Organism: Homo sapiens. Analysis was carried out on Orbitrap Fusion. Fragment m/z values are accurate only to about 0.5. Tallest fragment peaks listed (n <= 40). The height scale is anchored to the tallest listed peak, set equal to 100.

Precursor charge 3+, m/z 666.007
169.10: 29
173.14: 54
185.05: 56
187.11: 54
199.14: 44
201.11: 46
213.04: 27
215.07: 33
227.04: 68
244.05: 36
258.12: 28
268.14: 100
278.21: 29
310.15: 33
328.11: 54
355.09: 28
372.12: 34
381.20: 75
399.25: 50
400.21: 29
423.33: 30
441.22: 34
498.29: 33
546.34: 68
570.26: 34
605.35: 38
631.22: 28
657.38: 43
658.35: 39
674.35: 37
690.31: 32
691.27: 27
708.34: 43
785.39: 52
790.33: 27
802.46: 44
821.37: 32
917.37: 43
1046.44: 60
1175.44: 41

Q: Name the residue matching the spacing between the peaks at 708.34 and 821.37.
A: The spacing comes out at 113.03. That corresponds to leucine or isoleucine (L/I), residue mass 113.08.

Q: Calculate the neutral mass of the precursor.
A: 1994.999 Da, where the mass equals 3 times (m/z − 1.00728).

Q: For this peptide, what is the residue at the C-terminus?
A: Lysine (K)

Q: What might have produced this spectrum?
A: MK[Label:13C(6)15N(2)]IPETLEEDQQFMLK[Label:13C(6)15N(2)]
P(correct): 0.99

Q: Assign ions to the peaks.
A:
y2 or b2: 268.14
b6^2: 355.09
b3: 381.20
y3: 399.25
y4: 546.34
y5: 674.35
b6-H2O: 690.31
b6: 708.34
b13-H2O^2: 790.33
y6: 802.46
b7: 821.37
y7: 917.37
y8: 1046.44
y9: 1175.44

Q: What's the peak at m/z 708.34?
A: m/z 708.34 is labelled b6, which refers to the first 6 residues (MKIPET), charge 1+.

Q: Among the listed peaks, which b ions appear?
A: b3, b6 and b7.

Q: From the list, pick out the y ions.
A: y3, y4, y5, y6, y7, y8 and y9.